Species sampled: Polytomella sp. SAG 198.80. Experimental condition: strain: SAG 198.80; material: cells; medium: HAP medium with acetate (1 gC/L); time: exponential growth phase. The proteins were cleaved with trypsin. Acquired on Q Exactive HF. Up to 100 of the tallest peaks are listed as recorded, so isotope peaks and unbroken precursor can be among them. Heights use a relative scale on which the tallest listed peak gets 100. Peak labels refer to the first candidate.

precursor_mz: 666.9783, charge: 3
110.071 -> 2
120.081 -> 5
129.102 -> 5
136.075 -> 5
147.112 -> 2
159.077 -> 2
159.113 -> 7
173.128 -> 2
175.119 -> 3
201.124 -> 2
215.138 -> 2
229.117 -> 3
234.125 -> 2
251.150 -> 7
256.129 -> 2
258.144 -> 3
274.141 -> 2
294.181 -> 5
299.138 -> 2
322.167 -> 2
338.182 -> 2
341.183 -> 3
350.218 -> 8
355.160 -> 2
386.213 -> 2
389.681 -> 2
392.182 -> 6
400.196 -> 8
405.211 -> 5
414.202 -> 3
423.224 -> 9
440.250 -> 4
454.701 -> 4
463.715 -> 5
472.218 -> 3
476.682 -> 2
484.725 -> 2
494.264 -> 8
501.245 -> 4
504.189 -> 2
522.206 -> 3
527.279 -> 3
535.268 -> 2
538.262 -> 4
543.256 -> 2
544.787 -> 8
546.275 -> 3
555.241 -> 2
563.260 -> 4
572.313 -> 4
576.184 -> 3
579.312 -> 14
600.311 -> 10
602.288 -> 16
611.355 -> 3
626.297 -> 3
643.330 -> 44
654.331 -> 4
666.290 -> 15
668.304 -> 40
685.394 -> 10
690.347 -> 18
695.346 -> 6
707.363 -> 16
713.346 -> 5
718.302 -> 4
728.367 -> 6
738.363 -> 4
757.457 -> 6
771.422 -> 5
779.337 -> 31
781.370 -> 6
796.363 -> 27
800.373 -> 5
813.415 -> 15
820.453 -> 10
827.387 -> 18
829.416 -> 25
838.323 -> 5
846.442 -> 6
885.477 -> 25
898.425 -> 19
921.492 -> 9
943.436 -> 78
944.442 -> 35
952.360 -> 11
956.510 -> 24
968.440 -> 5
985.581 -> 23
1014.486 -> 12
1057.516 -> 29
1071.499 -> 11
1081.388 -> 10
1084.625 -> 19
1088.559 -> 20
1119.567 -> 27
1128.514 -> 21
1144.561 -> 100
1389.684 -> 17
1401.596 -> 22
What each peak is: 147.112 = y1 | 423.224 = y3 | 494.264 = y4 | 796.363 = y6 | 943.436 = y7 | 472.218 = y7++ | 1014.486 = y8 | 1071.499 = y9 | 1128.514 = y10 | 1401.596 = y13 | 159.077 = b2 | 256.129 = b3 | 800.373 = b8 | 602.288 = b13++ | 129.102 = y1-H2O | 258.144 = y2-H2O | 405.211 = y3-H2O | 779.337 = y6-NH3 | 389.681 = y6-H2O++ | 463.715 = y7-NH3++ | 392.182 = b8-NH3++ | 968.440 = b11-NH3 | 484.725 = b11-NH3++ | 341.183 = internal PDK | 440.250 = internal PDKV | 522.206 = internal C[Propionamide]AFE | 527.279 = internal PDKVS | 120.081 = Imm-F | 944.442 = y7 M+1
ID: ASPDKVSDAGGAFQC[Propionamide]AFEK
Match probability: 70%
Precursor neutral mass: 1997.913 Da